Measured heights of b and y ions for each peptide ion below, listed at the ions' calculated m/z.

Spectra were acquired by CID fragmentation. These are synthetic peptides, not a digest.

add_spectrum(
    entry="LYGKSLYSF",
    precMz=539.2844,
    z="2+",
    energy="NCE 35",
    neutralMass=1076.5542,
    peaks=[(166.086, 10, "y1"), (253.118, 18, "y2"), (277.155, 24, "b2"), (334.176, 2, "b3"), (416.182, 9, "y3"), (456.745, 14, "b8^2"), (462.271, 2, "b4"), (482.742, 6, "y8^2"), (529.266, 10, "y4"), (549.303, 3, "b5"), (616.298, 2, "y5"), (662.387, 12, "b6"), (744.393, 2, "y6"), (801.414, 100, "y7"), (825.451, 30, "b7"), (912.483, 22, "b8"), (964.477, 8, "y8")]
)

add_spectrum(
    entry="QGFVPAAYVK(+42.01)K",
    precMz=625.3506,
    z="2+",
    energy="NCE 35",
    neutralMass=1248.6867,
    peaks=[(317.218, 7, "y2"), (333.156, 17, "b3"), (409.742, 16, "y7^2"), (416.287, 7, "y3"), (432.224, 18, "b4"), (459.276, 2, "y8^2"), (532.811, 1, "y9^2"), (561.321, 1, "y10^2"), (579.350, 11, "y4"), (600.314, 1, "b6"), (650.387, 5, "y5"), (671.351, 3, "b7"), (721.424, 3, "y6"), (818.477, 100, "y7"), (834.414, 3, "b8"), (917.545, 12, "y8"), (933.483, 4, "b9"), (1064.614, 2, "y9"), (1121.635, 1, "y10")]
)

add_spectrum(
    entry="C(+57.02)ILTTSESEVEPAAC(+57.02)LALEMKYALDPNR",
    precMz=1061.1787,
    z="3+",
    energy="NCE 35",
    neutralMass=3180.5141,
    peaks=[(386.215, 21, "y3"), (387.206, 10, "b3"), (488.254, 4, "b4"), (501.242, 4, "y4"), (554.284, 3, "y9^2"), (589.301, 4, "b5"), (614.326, 2, "y5"), (618.806, 2, "y10^2"), (675.348, 3, "y11^2"), (676.333, 2, "b6"), (685.363, 2, "y6"), (710.866, 5, "y12^2"), (767.408, 4, "y13^2"), (805.376, 6, "b7"), (847.424, 8, "y14^2"), (848.426, 10, "y7"), (882.942, 4, "y15^2"), (892.408, 5, "b8"), (918.461, 8, "y16^2"), (966.987, 99, "y17^2"), (976.521, 6, "y8"), (1021.451, 14, "b9"), (1031.508, 89, "y18^2"), (1081.043, 56, "y19^2"), (1107.562, 5, "y9"), (1120.519, 10, "b10"), (1145.564, 40, "y20^2"), (1167.555, 5, "b21^2"), (1189.080, 100, "y21^2"), (1236.604, 6, "y10"), (1249.562, 13, "b11"), (1253.601, 46, "y22^2"), (1284.605, 2, "b23^2"), (1297.117, 91, "y23^2"), (1341.147, 5, "b24^2"), (1346.614, 2, "b12"), (1347.641, 84, "y24^2"), (1349.688, 9, "y11"), (1398.165, 89, "y25^2"), (1398.661, 49, "b25^2"), (1417.651, 2, "b13"), (1420.725, 4, "y12"), (1447.187, 3, "b26^2"), (1454.707, 48, "y26^2"), (1488.689, 2, "b14"), (1504.208, 3, "b27^2"), (1533.809, 2, "y13"), (1648.719, 2, "b15"), (1693.840, 1, "y14")]
)

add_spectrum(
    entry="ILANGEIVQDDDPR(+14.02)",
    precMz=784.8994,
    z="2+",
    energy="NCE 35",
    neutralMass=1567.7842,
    peaks=[(227.175, 1, "b2"), (286.187, 74, "y2"), (298.213, 2, "b3"), (401.214, 5, "y3"), (412.255, 4, "b4"), (429.701, 3, "y7^2"), (469.277, 2, "b5"), (486.243, 6, "y8^2"), (516.241, 5, "y4"), (550.765, 2, "y9^2"), (579.275, 4, "y10^2"), (598.320, 27, "b6"), (631.268, 17, "y5"), (636.297, 10, "y11^2"), (671.815, 22, "y12^2"), (711.404, 19, "b7"), (728.357, 6, "y13^2"), (759.327, 41, "y6"), (810.472, 10, "b8"), (858.395, 49, "y7"), (938.531, 12, "b9"), (971.479, 23, "y8"), (1053.557, 8, "b10"), (1100.522, 6, "y9"), (1157.543, 12, "y10"), (1168.584, 8, "b11"), (1271.586, 7, "y11"), (1283.611, 100, "b12"), (1342.623, 2, "y12"), (1380.664, 2, "b13")]
)

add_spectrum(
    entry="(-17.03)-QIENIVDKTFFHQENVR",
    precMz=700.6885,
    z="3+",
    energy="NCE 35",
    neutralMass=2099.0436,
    peaks=[(225.123, 3, "b2"), (354.166, 4, "b3"), (388.230, 5, "y3"), (391.699, 11, "y6^2"), (465.233, 8, "y7^2"), (468.209, 16, "b4"), (517.273, 12, "y4"), (538.767, 5, "y8^2"), (581.293, 32, "b5"), (589.291, 10, "y9^2"), (645.331, 41, "y5"), (653.339, 33, "y10^2"), (680.361, 7, "b6"), (710.852, 22, "y11^2"), (728.367, 7, "b12^2"), (760.386, 100, "y12^2"), (782.390, 23, "y6"), (792.396, 7, "b13^2"), (795.388, 1, "b7"), (816.928, 21, "y13^2"), (856.918, 5, "b14^2"), (873.950, 15, "y14^2"), (913.939, 2, "b15^2"), (929.459, 16, "y7"), (938.471, 3, "y15^2"), (963.473, 3, "b16^2"), (1024.531, 2, "b9"), (1076.527, 6, "y8"), (1171.599, 3, "b10"), (1177.575, 3, "y9"), (1318.668, 2, "b11")]
)

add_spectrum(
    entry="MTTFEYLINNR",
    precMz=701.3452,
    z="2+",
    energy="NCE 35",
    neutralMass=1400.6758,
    peaks=[(233.095, 5, "b2"), (289.162, 12, "y2"), (334.143, 3, "b3"), (403.205, 100, "y3"), (461.243, 3, "y7^2"), (481.212, 6, "b4"), (516.289, 93, "y4"), (534.777, 2, "y8^2"), (585.301, 25, "y9^2"), (610.254, 22, "b5"), (629.373, 56, "y5"), (635.825, 15, "y10^2"), (773.317, 15, "b6"), (792.436, 76, "y6"), (886.401, 34, "b7"), (921.479, 46, "y7"), (999.486, 36, "b8"), (1068.547, 22, "y8"), (1113.529, 8, "b9"), (1169.595, 24, "y9"), (1227.571, 3, "b10"), (1270.643, 4, "y10")]
)

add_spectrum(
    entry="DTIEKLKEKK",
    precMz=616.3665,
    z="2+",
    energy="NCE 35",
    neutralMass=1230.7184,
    peaks=[(217.082, 4, "b2"), (275.208, 19, "y2"), (330.166, 3, "b3"), (387.266, 3, "y6^2"), (404.250, 8, "y3"), (451.787, 4, "y7^2"), (459.209, 10, "b4"), (508.329, 21, "y8^2"), (532.345, 12, "y4"), (543.314, 100, "b9^2"), (558.853, 62, "y9^2"), (587.304, 6, "b5"), (645.429, 19, "y5"), (700.388, 19, "b6"), (773.524, 22, "y6"), (828.483, 13, "b7"), (902.567, 22, "y7"), (957.525, 34, "b8"), (1015.651, 4, "y8"), (1085.620, 28, "b9")]
)

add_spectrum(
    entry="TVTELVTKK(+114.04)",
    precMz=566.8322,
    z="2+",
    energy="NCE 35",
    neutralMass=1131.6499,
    peaks=[(201.123, 18, "b2"), (261.156, 43, "y1"), (295.187, 1, "y4^2"), (302.171, 11, "b3"), (351.729, 5, "y5^2"), (389.251, 34, "y2"), (431.214, 15, "b4"), (436.758, 3, "b8^2"), (466.774, 94, "y7^2"), (490.298, 100, "y3"), (516.308, 13, "y8^2"), (544.298, 47, "b5"), (589.367, 96, "y4"), (643.366, 30, "b6"), (702.451, 50, "y5"), (744.414, 17, "b7"), (831.493, 23, "y6"), (872.509, 25, "b8"), (932.541, 82, "y7")]
)

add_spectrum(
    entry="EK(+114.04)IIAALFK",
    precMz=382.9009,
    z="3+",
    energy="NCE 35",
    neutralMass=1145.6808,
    peaks=[(147.113, 2, "y1"), (204.136, 4, "y3^2"), (239.655, 29, "y4^2"), (243.140, 4, "b3^2"), (275.173, 58, "y5^2"), (294.181, 23, "y2"), (299.682, 18, "b4^2"), (331.715, 41, "y6^2"), (335.200, 17, "b5^2"), (370.719, 23, "b6^2"), (372.188, 7, "b2"), (407.265, 43, "y3"), (427.261, 11, "b7^2"), (478.302, 69, "y4"), (485.272, 13, "b3"), (509.326, 3, "y8^2"), (549.340, 100, "y5"), (598.356, 9, "b4"), (662.424, 11, "y6"), (669.393, 7, "b5"), (740.430, 3, "b6")]
)

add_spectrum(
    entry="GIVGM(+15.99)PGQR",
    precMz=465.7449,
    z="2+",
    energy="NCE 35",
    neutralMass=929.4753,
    peaks=[(171.113, 9, "b2"), (175.119, 2, "y1"), (270.181, 12, "b3"), (303.178, 4, "y2"), (327.203, 4, "b4"), (331.158, 1, "y6^2"), (380.692, 100, "y7^2"), (457.252, 69, "y4"), (474.238, 17, "b5"), (604.287, 8, "y5"), (628.312, 2, "b7"), (661.309, 54, "y6"), (756.371, 3, "b8"), (760.377, 25, "y7")]
)

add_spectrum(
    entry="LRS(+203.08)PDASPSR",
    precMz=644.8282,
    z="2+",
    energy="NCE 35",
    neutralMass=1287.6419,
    peaks=[(270.192, 3, "b2"), (359.204, 3, "y3"), (446.236, 2, "y4"), (510.236, 1, "y8^2"), (517.273, 100, "y5"), (557.772, 1, "b9^2"), (560.304, 4, "b3"), (588.286, 4, "y9^2"), (729.353, 8, "y7"), (772.384, 86, "b5"), (843.421, 3, "b6"), (930.453, 4, "b7"), (1019.464, 9, "y8"), (1114.537, 2, "b9")]
)

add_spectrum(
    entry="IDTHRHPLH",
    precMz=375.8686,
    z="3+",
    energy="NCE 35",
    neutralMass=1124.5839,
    peaks=[(156.077, 28, "y1"), (183.610, 10, "y3^2"), (229.118, 18, "b2"), (252.140, 4, "y4^2"), (269.161, 2, "y2"), (312.167, 2, "b5^2"), (330.166, 19, "b3"), (366.214, 24, "y3"), (380.696, 4, "b6^2"), (398.720, 14, "y6^2"), (429.222, 12, "b7^2"), (449.244, 90, "y7^2"), (467.225, 2, "b4"), (485.764, 42, "b8^2"), (503.272, 1, "y4"), (506.757, 100, "y8^2"), (623.326, 2, "b5"), (659.374, 2, "y5"), (760.385, 3, "b6"), (857.438, 9, "b7")]
)

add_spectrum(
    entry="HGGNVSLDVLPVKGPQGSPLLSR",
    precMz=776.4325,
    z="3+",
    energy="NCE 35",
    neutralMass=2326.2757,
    peaks=[(262.151, 2, "y2"), (276.630, 1, "b6^2"), (336.706, 2, "y6^2"), (366.152, 4, "b4"), (375.235, 3, "y3"), (390.685, 2, "b8^2"), (429.246, 1, "y8^2"), (440.220, 5, "b9^2"), (465.220, 12, "b5"), (477.772, 4, "y9^2"), (488.319, 3, "y4"), (496.762, 2, "b10^2"), (506.283, 8, "y10^2"), (545.288, 4, "b11^2"), (552.253, 5, "b6"), (570.330, 38, "y11^2"), (585.372, 12, "y5"), (619.864, 3, "y12^2"), (658.870, 6, "b13^2"), (665.337, 9, "b7"), (668.391, 74, "y13^2"), (672.404, 7, "y6"), (687.380, 22, "b14^2"), (724.933, 23, "y14^2"), (729.425, 20, "y7"), (735.907, 2, "b15^2"), (780.363, 4, "b8"), (799.936, 2, "b16^2"), (828.447, 2, "b17^2"), (831.981, 12, "y16^2"), (857.484, 6, "y8"), (871.963, 3, "b18^2"), (879.432, 21, "b9"), (888.523, 8, "y17^2"), (920.489, 4, "b19^2"), (932.039, 29, "y18^2"), (954.537, 33, "y9"), (977.031, 6, "b20^2"), (981.573, 7, "y19^2"), (992.516, 67, "b10"), (1011.558, 100, "y10"), (1038.594, 9, "y20^2"), (1067.105, 45, "y21^2"), (1077.089, 3, "b22^2"), (1089.569, 1, "b11"), (1095.616, 56, "y22^2"), (1139.653, 12, "y11"), (1188.637, 23, "b12"), (1238.722, 5, "y12"), (1316.732, 12, "b13"), (1335.774, 24, "y13")]
)

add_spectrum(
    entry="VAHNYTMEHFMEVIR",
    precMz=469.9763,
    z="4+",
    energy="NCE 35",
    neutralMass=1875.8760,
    peaks=[(171.113, 2, "b2"), (175.119, 2, "y1"), (288.203, 10, "y2"), (293.143, 3, "b5^2"), (308.172, 3, "b3"), (324.181, 3, "y5^2"), (343.666, 15, "b6^2"), (387.271, 13, "y3"), (397.715, 15, "y6^2"), (409.187, 2, "b7^2"), (410.850, 5, "b10^3"), (422.215, 3, "b4"), (431.542, 6, "y10^3"), (454.530, 3, "b11^3"), (497.545, 6, "b12^3"), (516.314, 11, "y4"), (523.911, 3, "y12^3"), (530.766, 23, "y8^2"), (542.237, 4, "b9^2"), (568.262, 1, "b14^3"), (569.597, 9, "y13^3"), (585.278, 4, "b5"), (593.276, 65, "y14^3"), (596.286, 100, "y9^2"), (615.772, 9, "b10^2"), (647.354, 45, "y5"), (681.292, 6, "b11^2"), (686.326, 6, "b6"), (745.813, 13, "b12^2"), (794.423, 2, "y6"), (795.347, 2, "b13^2")]
)